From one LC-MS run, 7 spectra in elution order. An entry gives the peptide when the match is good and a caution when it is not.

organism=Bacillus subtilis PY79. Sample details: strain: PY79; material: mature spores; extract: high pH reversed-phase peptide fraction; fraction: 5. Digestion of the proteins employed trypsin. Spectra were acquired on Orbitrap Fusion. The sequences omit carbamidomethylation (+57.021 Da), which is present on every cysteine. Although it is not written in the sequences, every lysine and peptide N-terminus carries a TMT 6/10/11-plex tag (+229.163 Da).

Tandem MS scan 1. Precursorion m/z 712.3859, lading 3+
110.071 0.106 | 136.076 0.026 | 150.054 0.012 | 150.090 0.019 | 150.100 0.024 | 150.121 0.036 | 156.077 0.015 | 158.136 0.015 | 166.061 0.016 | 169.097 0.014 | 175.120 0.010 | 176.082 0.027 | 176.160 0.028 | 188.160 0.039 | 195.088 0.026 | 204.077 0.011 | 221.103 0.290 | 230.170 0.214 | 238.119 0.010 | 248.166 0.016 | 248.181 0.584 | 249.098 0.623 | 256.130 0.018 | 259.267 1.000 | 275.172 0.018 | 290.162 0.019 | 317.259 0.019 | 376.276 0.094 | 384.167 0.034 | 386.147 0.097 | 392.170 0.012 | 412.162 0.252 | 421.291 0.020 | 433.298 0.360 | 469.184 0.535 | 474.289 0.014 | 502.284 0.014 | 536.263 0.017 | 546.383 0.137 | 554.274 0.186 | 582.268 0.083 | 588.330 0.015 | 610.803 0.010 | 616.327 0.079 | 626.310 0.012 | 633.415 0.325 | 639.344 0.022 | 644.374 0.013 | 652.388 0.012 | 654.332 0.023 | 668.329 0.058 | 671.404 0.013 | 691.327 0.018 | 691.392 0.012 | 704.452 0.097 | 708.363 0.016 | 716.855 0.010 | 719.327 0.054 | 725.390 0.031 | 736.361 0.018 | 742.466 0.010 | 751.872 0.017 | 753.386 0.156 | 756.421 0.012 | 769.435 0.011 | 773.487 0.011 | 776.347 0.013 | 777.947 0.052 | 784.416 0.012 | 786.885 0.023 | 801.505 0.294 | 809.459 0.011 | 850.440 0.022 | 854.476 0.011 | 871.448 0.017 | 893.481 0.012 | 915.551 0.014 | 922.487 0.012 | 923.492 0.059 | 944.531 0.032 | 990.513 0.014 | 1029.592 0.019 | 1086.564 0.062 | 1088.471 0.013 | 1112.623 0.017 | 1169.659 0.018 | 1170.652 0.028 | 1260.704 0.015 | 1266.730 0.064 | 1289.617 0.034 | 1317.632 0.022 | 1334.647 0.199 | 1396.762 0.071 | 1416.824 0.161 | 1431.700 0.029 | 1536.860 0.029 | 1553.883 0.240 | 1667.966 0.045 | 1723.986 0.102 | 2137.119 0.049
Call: Q(-nh3)HYGIHGTNNPASIGK
Estimated confidence: 0.60
Next best: QHYGIHGTN(-nh3)NPASIGK [0.05]
These differ only in where the modification sits.
Annotation (best match):
| m/z | ion |
|---|---|
| 376.276 | y1 |
| 433.298 | y2 |
| 546.383 | y3 |
| 633.415 | y4 |
| 704.452 | y5 |
| 801.505 | y6 |
| 915.551 | y7 |
| 1029.592 | y8 |
| 610.803 | b9++ |
| 1334.647 | b10 |
| 1431.700 | b11 |
| 751.872 | b12++ |
| 1112.623 | y9-H2O |
| 1169.659 | y10-H2O |
| 1317.632 | b10-NH3 |
| 238.119 | int(PAS-H2O) |
| 256.130 | int(PAS) |
| 110.071 | imm(H) |
| 136.076 | imm(Y) |
| 230.170 | cleaved tag |

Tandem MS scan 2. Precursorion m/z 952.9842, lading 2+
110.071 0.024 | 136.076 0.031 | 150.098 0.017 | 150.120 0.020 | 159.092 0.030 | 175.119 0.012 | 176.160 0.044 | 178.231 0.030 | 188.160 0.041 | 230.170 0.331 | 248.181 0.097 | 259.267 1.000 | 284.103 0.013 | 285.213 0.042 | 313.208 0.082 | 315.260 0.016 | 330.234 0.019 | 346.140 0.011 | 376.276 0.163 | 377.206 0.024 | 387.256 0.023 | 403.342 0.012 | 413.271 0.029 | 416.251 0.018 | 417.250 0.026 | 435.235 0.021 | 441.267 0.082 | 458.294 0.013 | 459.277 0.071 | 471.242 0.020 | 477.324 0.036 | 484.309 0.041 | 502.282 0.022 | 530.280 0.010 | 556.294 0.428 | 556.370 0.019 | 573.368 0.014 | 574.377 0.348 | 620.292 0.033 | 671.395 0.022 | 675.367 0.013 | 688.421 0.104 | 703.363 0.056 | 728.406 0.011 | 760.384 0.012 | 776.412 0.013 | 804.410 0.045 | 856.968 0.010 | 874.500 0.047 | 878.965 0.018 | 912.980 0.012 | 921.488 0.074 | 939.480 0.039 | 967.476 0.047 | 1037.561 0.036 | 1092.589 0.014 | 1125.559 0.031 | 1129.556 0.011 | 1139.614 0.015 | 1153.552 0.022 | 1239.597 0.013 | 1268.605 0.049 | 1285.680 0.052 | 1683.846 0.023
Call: M(ox)QN(deam)FTYWNPTK
Estimated confidence: 0.75
Next best: M(ox)Q(deam)NFTYWNPTK [0.20]
These differ only in where the modification sits.
Protein's organism: Bacillus subtilis
Annotation (best match):
| m/z | ion |
|---|---|
| 376.276 | y1 |
| 477.324 | y2 |
| 574.377 | y3 |
| 688.421 | y4 |
| 874.500 | y5 |
| 1037.561 | y6 |
| 1285.680 | y8 |
| 377.206 | b1 |
| 620.292 | b3 |
| 556.370 | y3-H2O |
| 671.395 | y4-NH3 |
| 441.267 | b2-CH4SO |
| 556.294 | b3-CH4SO |
| 703.363 | b4-CH4SO |
| 804.410 | b5-CH4SO |
| 967.476 | b6-CH4SO |
| 1153.552 | b7-CH4SO |
| 136.076 | imm(Y) |
| 159.092 | imm(W) |
| 230.170 | cleaved tag |

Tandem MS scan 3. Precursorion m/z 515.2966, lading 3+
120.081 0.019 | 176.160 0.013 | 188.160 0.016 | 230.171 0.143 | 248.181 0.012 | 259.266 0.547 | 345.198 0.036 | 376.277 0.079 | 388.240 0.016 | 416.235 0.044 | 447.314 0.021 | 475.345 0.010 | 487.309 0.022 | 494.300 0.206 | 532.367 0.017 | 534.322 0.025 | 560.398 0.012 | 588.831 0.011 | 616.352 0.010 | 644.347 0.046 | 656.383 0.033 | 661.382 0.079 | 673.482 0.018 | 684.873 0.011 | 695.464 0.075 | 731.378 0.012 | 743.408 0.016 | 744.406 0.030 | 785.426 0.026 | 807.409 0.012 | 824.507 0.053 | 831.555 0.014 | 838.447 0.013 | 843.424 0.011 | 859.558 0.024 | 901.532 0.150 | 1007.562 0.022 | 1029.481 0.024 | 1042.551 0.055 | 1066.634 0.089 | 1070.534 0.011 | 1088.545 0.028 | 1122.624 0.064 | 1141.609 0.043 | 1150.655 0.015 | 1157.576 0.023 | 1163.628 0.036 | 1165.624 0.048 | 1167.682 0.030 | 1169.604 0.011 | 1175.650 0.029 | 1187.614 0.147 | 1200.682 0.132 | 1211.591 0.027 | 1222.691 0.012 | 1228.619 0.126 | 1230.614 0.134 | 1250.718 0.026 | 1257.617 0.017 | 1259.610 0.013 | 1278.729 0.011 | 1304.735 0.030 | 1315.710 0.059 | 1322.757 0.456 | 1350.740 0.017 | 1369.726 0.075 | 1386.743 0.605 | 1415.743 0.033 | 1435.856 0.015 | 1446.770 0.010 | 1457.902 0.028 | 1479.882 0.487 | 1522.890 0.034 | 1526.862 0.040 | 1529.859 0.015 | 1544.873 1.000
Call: M(ox)TLEEILAK + a sodium ion in place of a proton (+21.982 Da) (site open)
Estimated confidence: 0.40
Annotation:
| m/z | ion |
|---|---|
| 376.277 | y1 |
| 447.314 | y2 |
| 560.398 | y3 |
| 673.482 | y4 |
| 824.507 | y5 |
| 1066.634 | y7 |
| 1167.682 | y8 |
| 1150.655 | y8-NH3 |
| 656.383 | b4-CH4SO |
| 807.409 | b5-CH4SO |
| 230.171 | cleaved tag |

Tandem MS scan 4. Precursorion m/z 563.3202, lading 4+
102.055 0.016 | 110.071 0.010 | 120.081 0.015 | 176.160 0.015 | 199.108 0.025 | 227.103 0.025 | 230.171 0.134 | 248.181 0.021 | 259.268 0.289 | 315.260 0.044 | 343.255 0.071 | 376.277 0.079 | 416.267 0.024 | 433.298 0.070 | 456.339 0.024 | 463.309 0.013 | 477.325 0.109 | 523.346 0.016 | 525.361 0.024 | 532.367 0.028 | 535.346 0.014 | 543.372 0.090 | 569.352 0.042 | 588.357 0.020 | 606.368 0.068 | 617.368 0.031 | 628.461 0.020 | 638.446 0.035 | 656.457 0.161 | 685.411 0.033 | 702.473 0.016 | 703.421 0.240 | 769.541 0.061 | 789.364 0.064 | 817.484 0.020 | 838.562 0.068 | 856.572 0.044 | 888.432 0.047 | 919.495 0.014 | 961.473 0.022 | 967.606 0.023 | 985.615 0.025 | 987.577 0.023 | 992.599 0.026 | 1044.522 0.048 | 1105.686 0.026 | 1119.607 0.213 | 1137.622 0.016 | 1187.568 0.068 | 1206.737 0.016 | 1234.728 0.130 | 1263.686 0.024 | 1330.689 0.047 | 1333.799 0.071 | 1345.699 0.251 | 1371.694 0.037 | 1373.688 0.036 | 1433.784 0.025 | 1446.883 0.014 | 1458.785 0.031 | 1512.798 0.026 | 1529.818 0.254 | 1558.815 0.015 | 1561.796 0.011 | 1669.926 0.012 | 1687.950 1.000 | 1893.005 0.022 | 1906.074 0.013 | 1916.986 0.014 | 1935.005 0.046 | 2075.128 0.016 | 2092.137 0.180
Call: DKDAVFEFEILSK plus a sodium ion in place of a proton (+21.982 Da), site not determined
Estimated confidence: 0.40
Annotation:
| m/z | ion |
|---|---|
| 376.277 | y1 |
| 463.309 | y2 |
| 1433.784 | y10 |
| 1906.074 | y12 |
| 817.484 | b3 |
| 1561.796 | b9 |
| 102.055 | imm(E) |
| 120.081 | imm(F) |
| 230.171 | cleaved tag |

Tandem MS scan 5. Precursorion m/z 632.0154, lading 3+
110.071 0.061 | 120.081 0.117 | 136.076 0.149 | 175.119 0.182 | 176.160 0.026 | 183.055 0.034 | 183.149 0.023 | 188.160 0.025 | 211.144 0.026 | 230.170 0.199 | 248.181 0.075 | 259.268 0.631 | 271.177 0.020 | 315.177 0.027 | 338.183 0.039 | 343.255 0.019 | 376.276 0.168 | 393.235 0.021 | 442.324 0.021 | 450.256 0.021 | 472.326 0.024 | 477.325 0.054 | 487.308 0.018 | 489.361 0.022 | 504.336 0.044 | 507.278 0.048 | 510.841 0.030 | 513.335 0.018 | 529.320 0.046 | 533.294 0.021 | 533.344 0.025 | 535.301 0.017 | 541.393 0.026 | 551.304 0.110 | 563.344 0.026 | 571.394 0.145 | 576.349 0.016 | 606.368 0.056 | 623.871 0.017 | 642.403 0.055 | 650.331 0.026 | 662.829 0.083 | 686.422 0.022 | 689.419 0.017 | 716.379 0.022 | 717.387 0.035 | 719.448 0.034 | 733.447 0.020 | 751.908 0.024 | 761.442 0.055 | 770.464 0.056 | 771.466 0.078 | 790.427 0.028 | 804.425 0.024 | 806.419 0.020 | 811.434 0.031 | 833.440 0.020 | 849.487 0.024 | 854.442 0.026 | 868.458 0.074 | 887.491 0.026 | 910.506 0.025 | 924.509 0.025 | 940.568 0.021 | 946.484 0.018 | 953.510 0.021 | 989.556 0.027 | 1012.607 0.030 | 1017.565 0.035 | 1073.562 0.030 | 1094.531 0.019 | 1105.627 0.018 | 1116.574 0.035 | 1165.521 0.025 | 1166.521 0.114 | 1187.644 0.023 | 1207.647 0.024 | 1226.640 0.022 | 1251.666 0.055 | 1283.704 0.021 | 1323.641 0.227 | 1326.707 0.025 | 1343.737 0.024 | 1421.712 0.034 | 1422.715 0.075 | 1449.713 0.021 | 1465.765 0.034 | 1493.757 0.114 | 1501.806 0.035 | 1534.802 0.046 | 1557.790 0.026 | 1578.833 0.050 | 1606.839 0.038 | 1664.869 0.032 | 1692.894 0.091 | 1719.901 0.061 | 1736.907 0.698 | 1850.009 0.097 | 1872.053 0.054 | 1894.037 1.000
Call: no confident match

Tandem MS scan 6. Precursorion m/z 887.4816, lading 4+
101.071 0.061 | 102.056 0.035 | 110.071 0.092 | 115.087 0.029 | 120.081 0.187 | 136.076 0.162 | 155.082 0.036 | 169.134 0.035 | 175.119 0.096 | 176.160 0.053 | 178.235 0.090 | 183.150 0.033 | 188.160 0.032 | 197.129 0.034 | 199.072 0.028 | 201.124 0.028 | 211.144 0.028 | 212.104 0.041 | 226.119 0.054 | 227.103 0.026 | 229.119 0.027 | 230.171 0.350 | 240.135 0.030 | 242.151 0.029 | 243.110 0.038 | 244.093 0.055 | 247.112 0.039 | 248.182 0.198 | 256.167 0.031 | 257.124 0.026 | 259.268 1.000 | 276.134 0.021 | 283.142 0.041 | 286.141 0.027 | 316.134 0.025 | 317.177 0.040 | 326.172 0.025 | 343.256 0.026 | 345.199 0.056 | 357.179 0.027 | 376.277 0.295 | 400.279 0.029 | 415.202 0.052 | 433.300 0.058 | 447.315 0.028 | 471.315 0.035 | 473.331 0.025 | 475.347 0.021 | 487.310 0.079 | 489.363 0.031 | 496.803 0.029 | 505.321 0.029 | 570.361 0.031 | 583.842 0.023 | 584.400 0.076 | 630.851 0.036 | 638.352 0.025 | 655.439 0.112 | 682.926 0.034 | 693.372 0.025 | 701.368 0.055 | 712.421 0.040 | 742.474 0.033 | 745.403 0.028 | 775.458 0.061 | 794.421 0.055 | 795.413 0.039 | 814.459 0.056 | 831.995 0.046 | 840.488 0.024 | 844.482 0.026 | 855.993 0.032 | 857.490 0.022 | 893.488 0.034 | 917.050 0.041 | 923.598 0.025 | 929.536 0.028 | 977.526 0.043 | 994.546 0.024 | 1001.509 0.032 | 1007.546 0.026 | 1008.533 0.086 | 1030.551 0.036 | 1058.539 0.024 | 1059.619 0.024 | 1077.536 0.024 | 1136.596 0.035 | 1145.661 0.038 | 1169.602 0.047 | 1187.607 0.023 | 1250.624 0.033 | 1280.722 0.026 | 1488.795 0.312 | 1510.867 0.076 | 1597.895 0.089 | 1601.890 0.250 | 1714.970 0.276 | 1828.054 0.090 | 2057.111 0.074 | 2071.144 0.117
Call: N(deam)NLTKDDIDLLLAGDLLN(deam)QNVTANYVAR
Estimated confidence: 0.40
Next best: N(deam)NLTKDDIDLLLAGDLLNQN(deam)VTANYVAR [0.40]; N(deam)NLTKDDIDLLLAGDLLNQ(deam)NVTANYVAR [0.15]
These differ only in where the modification sits.
Protein's organism: Bacillus subtilis
Annotation (best match):
| m/z | ion |
|---|---|
| 175.119 | y1 |
| 693.372 | y6 |
| 794.421 | y7 |
| 893.488 | y8 |
| 1250.624 | y11 |
| 345.199 | b1 |
| 1145.661 | b6 |
| 630.851 | b7++ |
| 1488.795 | b9 |
| 1601.890 | b10 |
| 1714.970 | b11 |
| 1828.054 | b12 |
| 2071.144 | b15 |
| 242.151 | int(LAG) |
| 244.093 | int(AGD) |
| 286.141 | int(GDL) |
| 357.179 | int(LN(deam)Q) |
| 101.071 | imm(Q) |
| 136.076 | imm(Y) |
| 230.171 | cleaved tag |

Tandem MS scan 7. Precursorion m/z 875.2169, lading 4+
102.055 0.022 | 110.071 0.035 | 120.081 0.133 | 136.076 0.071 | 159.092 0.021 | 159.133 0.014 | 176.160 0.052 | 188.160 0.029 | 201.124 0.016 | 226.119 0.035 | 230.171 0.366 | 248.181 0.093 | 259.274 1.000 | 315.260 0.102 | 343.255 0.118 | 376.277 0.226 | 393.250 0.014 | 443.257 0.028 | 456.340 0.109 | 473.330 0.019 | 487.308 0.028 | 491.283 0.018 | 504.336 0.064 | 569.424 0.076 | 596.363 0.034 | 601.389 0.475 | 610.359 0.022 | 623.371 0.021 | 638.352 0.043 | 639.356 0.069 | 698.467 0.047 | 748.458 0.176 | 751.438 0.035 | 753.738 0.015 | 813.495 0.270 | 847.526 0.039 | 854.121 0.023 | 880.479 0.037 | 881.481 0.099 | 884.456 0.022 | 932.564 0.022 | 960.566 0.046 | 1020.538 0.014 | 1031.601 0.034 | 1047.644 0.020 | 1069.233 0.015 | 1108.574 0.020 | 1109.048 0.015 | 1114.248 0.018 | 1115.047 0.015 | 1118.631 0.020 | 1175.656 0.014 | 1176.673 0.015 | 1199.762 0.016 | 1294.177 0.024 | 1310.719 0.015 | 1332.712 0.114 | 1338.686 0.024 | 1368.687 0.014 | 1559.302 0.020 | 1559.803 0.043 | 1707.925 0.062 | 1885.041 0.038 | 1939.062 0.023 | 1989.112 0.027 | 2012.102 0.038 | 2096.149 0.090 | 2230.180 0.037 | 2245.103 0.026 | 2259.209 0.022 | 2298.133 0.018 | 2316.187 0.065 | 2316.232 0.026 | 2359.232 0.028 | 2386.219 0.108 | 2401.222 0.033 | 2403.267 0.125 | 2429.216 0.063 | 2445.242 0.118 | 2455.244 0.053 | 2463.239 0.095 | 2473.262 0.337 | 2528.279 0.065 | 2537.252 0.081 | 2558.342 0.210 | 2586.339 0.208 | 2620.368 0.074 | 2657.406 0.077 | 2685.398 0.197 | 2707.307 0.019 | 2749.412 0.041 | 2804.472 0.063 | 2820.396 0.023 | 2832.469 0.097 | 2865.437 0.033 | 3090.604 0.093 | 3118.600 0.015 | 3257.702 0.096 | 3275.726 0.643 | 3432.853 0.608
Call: ILLEDFASGYM(ox)QAEKEESLVFPQK, carrying a sodium ion in place of a proton (+21.982 Da) at an undetermined site
Estimated confidence: 0.90
Protein's organism: Bacillus subtilis
Annotation:
| m/z | ion |
|---|---|
| 376.277 | y1 |
| 504.336 | y2 |
| 601.389 | y3 |
| 748.458 | y4 |
| 847.526 | y5 |
| 1047.644 | y7 |
| 1885.041 | y12 |
| 343.255 | b1 |
| 456.340 | b2 |
| 569.424 | b3 |
| 698.467 | b4 |
| 813.495 | b5 |
| 960.566 | b6 |
| 1031.601 | b7 |
| 1118.631 | b8 |
| 1175.656 | b9 |
| 487.308 | y2-NH3 |
| 2096.149 | y14-CH4SO |
| 2259.209 | y15-CH4SO |
| 2316.232 | y16-CH4SO |
| 2403.267 | y17-CH4SO |
| 2865.437 | y21-CH4SO |
| 315.260 | a1 |
| 932.564 | a6 |
| 102.055 | imm(E) |
| 120.081 | imm(F) |
| 136.076 | imm(Y) |
| 230.171 | cleaved tag |